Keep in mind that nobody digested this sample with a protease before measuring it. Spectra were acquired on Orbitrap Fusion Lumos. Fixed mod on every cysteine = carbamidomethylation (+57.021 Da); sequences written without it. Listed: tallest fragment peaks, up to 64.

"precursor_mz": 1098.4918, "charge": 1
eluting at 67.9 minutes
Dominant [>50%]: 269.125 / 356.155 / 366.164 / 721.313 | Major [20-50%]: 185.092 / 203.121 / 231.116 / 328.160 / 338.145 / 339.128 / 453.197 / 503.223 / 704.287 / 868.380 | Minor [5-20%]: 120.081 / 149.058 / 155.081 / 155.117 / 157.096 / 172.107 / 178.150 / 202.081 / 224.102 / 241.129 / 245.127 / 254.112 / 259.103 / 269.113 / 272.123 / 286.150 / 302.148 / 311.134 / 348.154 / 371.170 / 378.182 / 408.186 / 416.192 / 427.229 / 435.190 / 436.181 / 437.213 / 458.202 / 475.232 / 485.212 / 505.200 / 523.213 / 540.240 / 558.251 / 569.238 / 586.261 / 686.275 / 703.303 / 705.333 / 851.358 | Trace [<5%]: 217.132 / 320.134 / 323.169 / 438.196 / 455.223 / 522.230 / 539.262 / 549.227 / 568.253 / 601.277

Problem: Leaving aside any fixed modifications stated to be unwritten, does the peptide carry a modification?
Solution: No modifications to list.

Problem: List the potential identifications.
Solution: VMFPGNSPSY 99%

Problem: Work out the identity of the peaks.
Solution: y2 269.113; y3 366.164; y4 453.197; y7 721.313; y8 868.380; b2 231.116; b3 378.182; b4 475.232; y3-H2O 348.154; y5-H2O 549.227; y7-H2O 703.303; y7-NH3 704.287; y8-NH3 851.358; a2 203.121; SPS-H2O internal 254.112; GNS internal 259.103; PGN internal 269.125; SPS internal 272.123; FPG internal 302.148; PGNS internal 356.155; FPGN internal 416.192; PGNSPS internal 540.240; imm. F 120.081

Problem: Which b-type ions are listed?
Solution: b2, b3 and b4.

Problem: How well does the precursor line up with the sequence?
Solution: Theoretical m/z 1098.4925; mass error -0.6 ppm.